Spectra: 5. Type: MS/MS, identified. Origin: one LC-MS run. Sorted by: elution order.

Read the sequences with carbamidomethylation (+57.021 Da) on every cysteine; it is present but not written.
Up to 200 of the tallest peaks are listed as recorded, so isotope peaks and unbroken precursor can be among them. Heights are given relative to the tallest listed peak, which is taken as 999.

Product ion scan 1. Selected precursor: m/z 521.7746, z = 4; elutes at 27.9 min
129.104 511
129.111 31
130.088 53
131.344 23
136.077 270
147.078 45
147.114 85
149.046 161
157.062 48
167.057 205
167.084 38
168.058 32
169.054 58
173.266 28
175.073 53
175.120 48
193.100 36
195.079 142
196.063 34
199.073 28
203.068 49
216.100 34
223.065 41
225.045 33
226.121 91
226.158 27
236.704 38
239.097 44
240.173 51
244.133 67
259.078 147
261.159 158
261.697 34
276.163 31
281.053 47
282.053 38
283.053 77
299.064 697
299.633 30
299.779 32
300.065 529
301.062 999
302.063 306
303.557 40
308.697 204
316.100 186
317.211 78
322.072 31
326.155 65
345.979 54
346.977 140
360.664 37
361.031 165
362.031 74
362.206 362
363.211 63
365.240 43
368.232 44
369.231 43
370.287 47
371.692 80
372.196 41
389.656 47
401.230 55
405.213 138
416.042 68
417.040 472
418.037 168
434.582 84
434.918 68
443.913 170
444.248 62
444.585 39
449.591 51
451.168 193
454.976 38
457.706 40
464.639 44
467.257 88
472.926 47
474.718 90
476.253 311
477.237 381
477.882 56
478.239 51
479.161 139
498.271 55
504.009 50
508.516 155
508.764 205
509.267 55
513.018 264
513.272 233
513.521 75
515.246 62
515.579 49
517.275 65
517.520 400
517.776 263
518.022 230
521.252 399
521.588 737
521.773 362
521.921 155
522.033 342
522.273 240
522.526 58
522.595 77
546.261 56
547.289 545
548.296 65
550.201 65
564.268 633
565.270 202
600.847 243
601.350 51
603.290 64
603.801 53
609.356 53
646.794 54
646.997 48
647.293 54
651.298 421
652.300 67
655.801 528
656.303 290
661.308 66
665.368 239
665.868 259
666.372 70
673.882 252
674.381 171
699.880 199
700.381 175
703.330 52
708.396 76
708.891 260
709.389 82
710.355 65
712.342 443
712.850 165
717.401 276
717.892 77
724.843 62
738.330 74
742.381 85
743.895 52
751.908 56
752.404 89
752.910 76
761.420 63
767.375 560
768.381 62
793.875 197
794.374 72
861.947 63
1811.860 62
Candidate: KKIQYLTRGEESSSDTNK
Reliability: confident, 99%
Formula: C87H146N26O33
Calculated monoisotopic mass: 2083.0546 Da
Precursor mass error: +7.1 ppm
Explained intensity: 41%
Bond coverage: 13 of 17
Organism: Homo sapiens
Fragment matches:
129.104  b2 2+
130.088  y1-NH3
136.077  Imm-Y
147.078  int. SS-CO
147.114  y1
157.062  int. SS-H2O
175.073  int. SS
203.068  int. SD
216.100  int. TN
240.173  b2-NH3
244.133  y2-NH3
261.159  y2
326.155  y6 2+
360.664  y7-H2O 2+
362.206  y3
363.211  y3 M+1
370.287  b3
449.591  b11 3+
477.237  y4
478.239  y4 M+1
517.275  prec-H2O 4+
517.520  prec-NH3 4+
517.776  prec-NH3 4+ M+1
518.022  prec-NH3 4+ M+2
521.773  prec 4+
546.261  y5-H2O
564.268  y5
565.270  y5 M+1
600.847  b10-NH3 2+
601.350  b10-NH3 2+ M+1
609.356  b10 2+
646.794  y12-H2O 2+
647.293  y12-H2O 2+ M+1
651.298  y6
652.300  y6 M+1
655.801  y12 2+
656.303  y12 2+ M+1
665.368  b11-NH3 2+
665.868  b11-NH3 2+ M+1
666.372  b11-NH3 2+ M+2
673.882  b11 2+
674.381  b11 2+ M+1
703.330  y13-H2O 2+
708.396  b12-H2O 2+
708.891  b12-NH3 2+
709.389  b12-NH3 2+ M+1
712.342  y13 2+
712.850  y13 2+ M+1
717.401  b12 2+
738.330  y7
751.908  b13-H2O 2+
752.404  b13-NH3 2+
752.910  b13-NH3 2+ M+1
793.875  y14 2+
794.374  y14 2+ M+1
861.947  b15 2+

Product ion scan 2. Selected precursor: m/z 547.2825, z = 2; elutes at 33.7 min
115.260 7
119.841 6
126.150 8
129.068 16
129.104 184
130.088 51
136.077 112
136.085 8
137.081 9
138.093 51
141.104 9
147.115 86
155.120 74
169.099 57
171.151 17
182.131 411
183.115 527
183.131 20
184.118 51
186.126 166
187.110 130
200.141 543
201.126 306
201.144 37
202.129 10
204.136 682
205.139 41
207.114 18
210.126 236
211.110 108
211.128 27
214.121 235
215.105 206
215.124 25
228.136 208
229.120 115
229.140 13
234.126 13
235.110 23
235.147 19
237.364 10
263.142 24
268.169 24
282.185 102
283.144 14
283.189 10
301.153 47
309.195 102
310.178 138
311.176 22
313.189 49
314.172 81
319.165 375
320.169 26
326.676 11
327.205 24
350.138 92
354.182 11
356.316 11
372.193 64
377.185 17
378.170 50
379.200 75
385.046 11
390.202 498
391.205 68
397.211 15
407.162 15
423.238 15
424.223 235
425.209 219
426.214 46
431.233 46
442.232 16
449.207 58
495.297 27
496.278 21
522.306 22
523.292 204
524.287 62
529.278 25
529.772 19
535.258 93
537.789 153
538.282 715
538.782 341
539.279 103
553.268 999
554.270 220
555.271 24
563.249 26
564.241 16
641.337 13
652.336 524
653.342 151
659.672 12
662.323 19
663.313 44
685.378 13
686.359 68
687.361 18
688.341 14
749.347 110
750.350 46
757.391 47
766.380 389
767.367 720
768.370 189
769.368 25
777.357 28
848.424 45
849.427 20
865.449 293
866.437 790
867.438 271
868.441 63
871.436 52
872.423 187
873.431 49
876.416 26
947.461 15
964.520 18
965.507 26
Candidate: QVVN(+0.98)VYADGK
Reliability: confident, 99%
Formula: C48H76N12O17
Calculated monoisotopic mass: 1092.5451 Da
Precursor mass error: +4.8 ppm
Explained intensity: 75%
Bond coverage: 9 of 9
Fragment matches:
129.104  y1-H2O
130.088  y1-NH3
136.077  Imm-Y
137.081  Imm-Y M+1
147.115  y1
186.126  y2-H2O
187.110  y2-NH3
200.141  a2
201.144  a2 M+1
204.136  y2
205.139  y2 M+1
207.114  int. YA-CO
210.126  b2-H2O
211.110  b2-NH3
211.128  b2-H2O M+1
215.105  int. VN(+0.98)
228.136  b2
229.140  b2 M+1
235.110  int. YA
235.147  int. VY-CO
263.142  int. VY
301.153  y3-H2O
309.195  b3-H2O
310.178  b3-NH3
314.172  int. VVN(+0.98)
319.165  y3
320.169  y3 M+1
326.676  y6 2+
327.205  b3
350.138  int. YAD
372.193  y4-H2O
378.170  int. N(+0.98)VY
390.202  y4
391.205  y4 M+1
407.162  int. YADG
424.223  b4-H2O
425.209  b4-NH3
426.214  b4-NH3 M+1
442.232  b4
449.207  int. N(+0.98)VYA
523.292  b5-H2O
535.258  y5-H2O
538.282  prec-H2O 2+
538.782  prec-H2O 2+ M+1
539.279  prec-H2O 2+ M+2
553.268  y5
554.270  y5 M+1
555.271  y5 M+2
652.336  y6
653.342  y6 M+1
686.359  b6-H2O
687.361  b6-H2O M+1
749.347  y7-H2O
750.350  y7-H2O M+1
757.391  b7-H2O
767.367  y7
768.370  y7 M+1
769.368  y7 M+2
848.424  y8-H2O
849.427  y8-H2O M+1
866.437  y8
867.438  y8 M+1
868.441  y8 M+2
872.423  b8-H2O
873.431  b8-H2O M+1
947.461  b9
965.507  y9

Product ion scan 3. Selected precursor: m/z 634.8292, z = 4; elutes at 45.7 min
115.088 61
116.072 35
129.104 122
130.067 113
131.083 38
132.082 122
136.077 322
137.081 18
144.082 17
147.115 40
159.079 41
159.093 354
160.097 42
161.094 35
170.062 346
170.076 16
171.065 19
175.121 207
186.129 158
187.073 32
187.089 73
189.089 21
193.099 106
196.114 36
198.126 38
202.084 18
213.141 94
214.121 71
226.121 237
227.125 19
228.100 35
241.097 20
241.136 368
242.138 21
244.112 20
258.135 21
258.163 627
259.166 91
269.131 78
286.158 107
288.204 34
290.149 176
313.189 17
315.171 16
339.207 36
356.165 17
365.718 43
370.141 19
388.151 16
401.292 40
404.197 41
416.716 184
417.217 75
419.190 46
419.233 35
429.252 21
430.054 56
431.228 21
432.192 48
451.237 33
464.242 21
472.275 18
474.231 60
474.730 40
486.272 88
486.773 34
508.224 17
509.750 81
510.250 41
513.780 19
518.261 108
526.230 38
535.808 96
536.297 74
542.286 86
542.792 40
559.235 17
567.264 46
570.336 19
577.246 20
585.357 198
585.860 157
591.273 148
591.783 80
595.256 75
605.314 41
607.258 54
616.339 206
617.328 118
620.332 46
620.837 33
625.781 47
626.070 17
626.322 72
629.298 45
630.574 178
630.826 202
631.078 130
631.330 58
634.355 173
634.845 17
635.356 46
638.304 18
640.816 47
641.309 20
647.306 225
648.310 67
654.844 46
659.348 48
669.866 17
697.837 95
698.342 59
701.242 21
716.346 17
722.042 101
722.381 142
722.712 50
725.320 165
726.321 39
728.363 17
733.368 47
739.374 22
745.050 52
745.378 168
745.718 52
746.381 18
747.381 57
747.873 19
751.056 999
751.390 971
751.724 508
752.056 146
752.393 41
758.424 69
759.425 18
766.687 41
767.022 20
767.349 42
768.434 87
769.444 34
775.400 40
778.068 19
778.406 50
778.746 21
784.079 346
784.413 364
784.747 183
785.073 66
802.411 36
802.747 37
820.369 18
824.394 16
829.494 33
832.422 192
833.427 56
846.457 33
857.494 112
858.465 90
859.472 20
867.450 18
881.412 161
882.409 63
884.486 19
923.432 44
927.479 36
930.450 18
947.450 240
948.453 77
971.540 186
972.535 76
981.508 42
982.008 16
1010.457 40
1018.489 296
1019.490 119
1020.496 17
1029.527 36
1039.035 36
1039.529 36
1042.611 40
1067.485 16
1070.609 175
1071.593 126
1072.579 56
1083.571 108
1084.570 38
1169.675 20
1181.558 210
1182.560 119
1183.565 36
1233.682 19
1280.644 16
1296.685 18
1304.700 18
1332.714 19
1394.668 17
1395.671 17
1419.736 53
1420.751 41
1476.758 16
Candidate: WVSSSLRQVVNVYADGKEVEDR
Reliability: confident, 99%
Formula: C110H174N32O37
Calculated monoisotopic mass: 2535.2718 Da
Precursor mass error: +6.3 ppm
Explained intensity: 54%
Bond coverage: 16 of 21
Fragment matches:
136.077  Imm-Y
137.081  Imm-Y M+1
159.079  int. AD-CO
159.093  Imm-W
160.097  Imm-W M+1
175.121  y1
187.073  int. AD
214.121  int. VN
258.163  a2
259.166  a2 M+1
286.158  b2
290.149  y2
313.189  int. VVN
315.171  int. GKE
416.716  y7 2+
417.217  y7 2+ M+1
419.190  y3
464.242  b8-NH3 2+
474.231  y8 2+
474.730  y8 2+ M+1
509.750  y9 2+
510.250  y9 2+ M+1
513.780  b9-NH3 2+
518.261  y4
620.332  b11-NH3 2+
620.837  b11-NH3 2+ M+1
626.322  y16 3+
629.298  y5-H2O
630.574  prec-NH3 4+
630.826  prec-NH3 4+ M+1
631.078  prec-NH3 4+ M+2
631.330  prec-NH3 4+ M+3
640.816  y11 2+
647.306  y5
648.310  y5 M+1
669.866  b12-NH3 2+
697.837  y12 2+
698.342  y12 2+ M+1
722.042  y19 3+
722.381  y19 3+ M+1
722.712  y19 3+ M+2
751.056  y20 3+
751.390  y20 3+ M+1
751.724  y20 3+ M+2
752.056  y20 3+ M+3
775.400  y6
784.079  y21 3+
784.413  y21 3+ M+1
784.747  y21 3+ M+2
832.422  y7
833.427  y7 M+1
927.479  b8-NH3
947.450  y8
948.453  y8 M+1
1018.489  y9
1019.490  y9 M+1
1020.496  y9 M+2
1181.558  y10
1182.560  y10 M+1
1183.565  y10 M+2
1394.668  y12
1395.671  y12 M+1

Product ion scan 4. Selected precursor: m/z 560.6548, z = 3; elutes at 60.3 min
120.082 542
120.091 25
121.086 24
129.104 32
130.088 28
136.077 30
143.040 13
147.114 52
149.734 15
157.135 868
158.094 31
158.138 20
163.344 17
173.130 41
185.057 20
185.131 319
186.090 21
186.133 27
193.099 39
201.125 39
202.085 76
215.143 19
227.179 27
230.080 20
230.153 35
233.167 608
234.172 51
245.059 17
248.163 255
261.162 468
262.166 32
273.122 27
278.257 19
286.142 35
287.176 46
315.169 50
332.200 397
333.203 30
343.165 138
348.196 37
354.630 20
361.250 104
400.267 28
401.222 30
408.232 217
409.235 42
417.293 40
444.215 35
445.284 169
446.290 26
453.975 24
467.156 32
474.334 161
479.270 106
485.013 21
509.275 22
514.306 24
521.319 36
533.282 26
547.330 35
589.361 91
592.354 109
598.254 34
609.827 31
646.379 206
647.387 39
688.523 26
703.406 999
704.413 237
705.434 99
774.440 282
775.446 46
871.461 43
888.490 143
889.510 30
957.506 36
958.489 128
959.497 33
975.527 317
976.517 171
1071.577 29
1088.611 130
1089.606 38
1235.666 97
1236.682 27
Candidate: AIFIFLSNAGGDLITK
Reliability: confident, 99%
Formula: C79H126N18O22
Calculated monoisotopic mass: 1678.9294 Da
Precursor mass error: +7.8 ppm
Explained intensity: 90%
Bond coverage: 14 of 15
Organism: Homo sapiens
Fragment matches:
120.082  Imm-F
121.086  Imm-F M+1
129.104  y1-H2O
130.088  y1-NH3
147.114  y1
157.135  a2
158.094  int. NA-CO
158.138  a2 M+1
173.130  int. LS-CO
185.131  b2
186.090  int. NA
186.133  b2 M+1
201.125  int. LS
202.085  int. SN
215.143  int. IT
227.179  int. LI
230.080  int. GGD
230.153  y2-H2O
233.167  int. IF-CO
234.172  int. IF-CO M+1
248.163  y2
261.162  int. IF
262.166  int. IF M+1
273.122  int. SNA
286.142  int. GDL
315.169  int. LSN
332.200  b3
333.203  b3 M+1
343.165  int. GGDL
348.196  int. FLS
361.250  y3
408.232  int. FIF
409.235  int. FIF M+1
417.293  a4
445.284  b4
446.290  b4 M+1
474.334  y4
521.319  int. IFIF
589.361  y5
592.354  b5
609.827  y12-NH3 2+
646.379  y6
647.387  y6 M+1
703.406  y7
704.413  y7 M+1
705.434  b6
774.440  y8
775.446  y8 M+1
871.461  y9-NH3
888.490  y9
957.506  y10-H2O
958.489  y10-NH3
959.497  y10-NH3 M+1
975.527  y10
1071.577  y11-NH3
1088.611  y11
1089.606  y11 M+1
1235.666  y12

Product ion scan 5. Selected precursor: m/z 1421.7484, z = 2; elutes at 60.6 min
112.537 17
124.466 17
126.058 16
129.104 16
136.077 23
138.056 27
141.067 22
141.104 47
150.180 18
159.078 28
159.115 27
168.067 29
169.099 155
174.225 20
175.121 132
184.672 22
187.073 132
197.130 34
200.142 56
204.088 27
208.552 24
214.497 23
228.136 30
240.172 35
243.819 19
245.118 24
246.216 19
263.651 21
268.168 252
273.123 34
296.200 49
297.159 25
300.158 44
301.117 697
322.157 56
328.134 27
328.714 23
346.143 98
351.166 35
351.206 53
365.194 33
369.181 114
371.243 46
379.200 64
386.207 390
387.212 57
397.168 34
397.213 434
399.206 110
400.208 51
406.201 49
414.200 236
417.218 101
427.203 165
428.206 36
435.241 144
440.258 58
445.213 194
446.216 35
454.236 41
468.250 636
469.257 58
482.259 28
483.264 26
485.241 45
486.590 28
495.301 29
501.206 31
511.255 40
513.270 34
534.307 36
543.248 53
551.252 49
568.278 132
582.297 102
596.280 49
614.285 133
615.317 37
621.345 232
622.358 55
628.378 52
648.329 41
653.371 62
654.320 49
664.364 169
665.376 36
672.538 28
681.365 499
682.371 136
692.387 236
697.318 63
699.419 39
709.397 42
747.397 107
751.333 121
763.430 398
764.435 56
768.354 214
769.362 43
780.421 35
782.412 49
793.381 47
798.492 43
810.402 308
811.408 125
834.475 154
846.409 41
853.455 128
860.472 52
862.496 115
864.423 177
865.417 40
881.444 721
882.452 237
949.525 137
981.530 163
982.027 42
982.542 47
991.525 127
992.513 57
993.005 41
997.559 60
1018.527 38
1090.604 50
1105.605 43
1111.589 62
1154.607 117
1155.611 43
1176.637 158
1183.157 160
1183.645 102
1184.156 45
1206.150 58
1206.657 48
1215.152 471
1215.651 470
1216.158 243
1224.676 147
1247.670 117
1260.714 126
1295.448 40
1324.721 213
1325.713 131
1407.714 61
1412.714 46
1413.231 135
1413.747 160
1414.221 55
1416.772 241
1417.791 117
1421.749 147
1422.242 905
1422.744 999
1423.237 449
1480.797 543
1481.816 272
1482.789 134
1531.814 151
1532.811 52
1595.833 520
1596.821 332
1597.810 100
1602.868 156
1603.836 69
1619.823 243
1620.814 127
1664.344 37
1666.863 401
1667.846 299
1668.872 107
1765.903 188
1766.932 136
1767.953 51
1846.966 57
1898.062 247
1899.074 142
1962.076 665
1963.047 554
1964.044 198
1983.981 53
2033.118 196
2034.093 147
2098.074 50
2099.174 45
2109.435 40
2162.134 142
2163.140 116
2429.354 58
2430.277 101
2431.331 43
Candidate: GENIPAVEAPVVADGVGLYEVAASVIM(+15.99)R
Reliability: confident, 99%
Formula: C125H204N32O41S
Calculated monoisotopic mass: 2841.4582 Da
Precursor mass error: +8.4 ppm
Explained intensity: 56%
Bond coverage: 23 of 27
Organism: Homo sapiens
Fragment matches:
136.077  Imm-Y
141.104  int. PA-CO
159.078  a2
169.099  int. PA
175.121  y1
187.073  b2
197.130  int. PV
200.142  int. NI-CO
228.136  int. NI
268.168  int. PAV
273.123  a3
296.200  int. PVV
300.158  int. AVE
301.117  b3
322.157  y2
371.243  y3-CH4SO
386.207  a4
387.212  a4 M+1
397.168  b4-NH3
397.213  int. PAVE
406.201  int. LYE
414.200  b4
435.241  y3
454.236  int. ENIP
468.250  int. PAVEA
469.257  int. PAVEA M+1
483.264  a5
511.255  b5
534.307  y4
582.297  b6
621.345  y5
653.371  a7
681.365  b7
682.371  b7 M+1
692.387  y6
699.419  y7-CH4SO
763.430  y7
764.435  y7 M+1
782.412  a8
793.381  b8-NH3
798.492  y8-CH4SO
810.402  b8
811.408  b8 M+1
853.455  a9
862.496  y8
864.423  b9-NH3
881.444  b9
882.452  b9 M+1
981.530  y19 2+
982.027  y19 2+ M+1
991.525  y9
1090.604  y10-CH4SO
1154.607  y10
1155.611  y10 M+1
1176.637  b12
1183.157  y24-CH4SO 2+
1206.150  y24-H2O 2+
1206.657  y24-H2O 2+ M+1
1215.152  y24 2+
1215.651  y24 2+ M+1
1216.158  y24 2+ M+2
1247.670  b13
1260.714  y12-CH4SO
1324.721  y12
1413.231  prec-NH3 2+
1421.749  prec 2+
1480.797  y14
1595.833  y15
1602.868  y16-CH4SO
1666.863  y16
1765.903  y17
1846.966  y18-H2O
1898.062  y19-CH4SO
1899.074  y19-CH4SO M+1
1962.076  y19
2033.118  y20
2162.134  y21
2163.140  y21 M+1

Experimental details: The sample material stems from Homo sapiens. The protease used was trypsin. Fragmented using HCD.